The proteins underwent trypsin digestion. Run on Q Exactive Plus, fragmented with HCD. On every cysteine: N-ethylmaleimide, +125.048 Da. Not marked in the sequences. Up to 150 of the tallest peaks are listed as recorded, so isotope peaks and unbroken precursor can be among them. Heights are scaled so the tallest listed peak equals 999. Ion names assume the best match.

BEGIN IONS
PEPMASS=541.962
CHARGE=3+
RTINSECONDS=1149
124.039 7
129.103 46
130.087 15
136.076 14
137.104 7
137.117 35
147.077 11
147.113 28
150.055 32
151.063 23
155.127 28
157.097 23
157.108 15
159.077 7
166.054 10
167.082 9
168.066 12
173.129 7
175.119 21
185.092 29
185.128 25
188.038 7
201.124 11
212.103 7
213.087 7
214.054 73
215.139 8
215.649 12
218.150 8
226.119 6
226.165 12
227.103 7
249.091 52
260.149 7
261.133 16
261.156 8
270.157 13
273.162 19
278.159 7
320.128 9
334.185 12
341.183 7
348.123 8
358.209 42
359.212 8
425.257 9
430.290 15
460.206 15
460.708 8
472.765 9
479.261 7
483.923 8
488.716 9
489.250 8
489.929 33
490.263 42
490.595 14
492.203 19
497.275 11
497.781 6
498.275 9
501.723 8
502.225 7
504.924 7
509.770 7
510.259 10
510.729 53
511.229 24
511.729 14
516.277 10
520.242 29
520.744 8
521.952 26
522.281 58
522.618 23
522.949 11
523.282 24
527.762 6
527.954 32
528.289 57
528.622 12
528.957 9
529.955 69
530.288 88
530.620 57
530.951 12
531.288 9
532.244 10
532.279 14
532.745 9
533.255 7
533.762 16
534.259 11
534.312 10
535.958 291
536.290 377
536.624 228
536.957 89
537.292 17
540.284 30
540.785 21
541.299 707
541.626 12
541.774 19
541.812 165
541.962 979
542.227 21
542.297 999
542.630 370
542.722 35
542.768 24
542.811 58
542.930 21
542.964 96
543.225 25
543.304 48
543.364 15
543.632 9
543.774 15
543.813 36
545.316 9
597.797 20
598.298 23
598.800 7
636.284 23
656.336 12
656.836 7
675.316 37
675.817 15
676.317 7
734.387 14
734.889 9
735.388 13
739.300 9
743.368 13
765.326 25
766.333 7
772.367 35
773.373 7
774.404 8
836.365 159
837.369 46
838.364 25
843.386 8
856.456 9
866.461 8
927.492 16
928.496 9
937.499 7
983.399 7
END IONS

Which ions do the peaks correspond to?
175.119 [y1] | 430.290 [y3] | 215.649 [y3^2] | 545.316 [y4] | 273.162 [y4^2] | 479.261 [y8^2] | 656.336 [y11^2] | 734.387 [y12^2] | 489.929 [y12^3] | 157.108 [b2^2] | 270.157 [b4^2] | 334.185 [b5^2] | 540.284 [b9^2] | 597.797 [b10^2] | 528.289 [y4-NH3] | 522.281 [b4-NH3] | 535.958 [precursor-H2O^3] | 536.290 [precursor-NH3^3] | 541.962 [precursor^3] | 490.263 [y12^3+i] | 490.595 [y12^3+2i] | 523.282 [b4-NH3+i] | 536.624 [precursor-NH3^3+i] | 536.957 [precursor-NH3^3+2i] | 537.292 [precursor-NH3^3+3i] | 540.785 [b9^2+i] | 542.297 [precursor^3+i] | 542.630 [precursor^3+2i] | 598.298 [b10^2+i] | 598.800 [b10^2+2i] | 656.836 [y11^2+i] | 734.889 [y12^2+i] | 735.388 [y12^2+2i]

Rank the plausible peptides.
* RRPEQPISDDRVR, firm
Probable co-eluting peptide: TM[+15.9949]AEM[+15.9949]MPNK [z=2] - 147.113 [y1] | 249.091 [b2] | 261.156 [y2] | 320.128 [b3] | 358.209 [y3] | 489.250 [y4] | 636.284 [y5] | 765.326 [y6] | 836.365 [y7] | 983.399 [y8]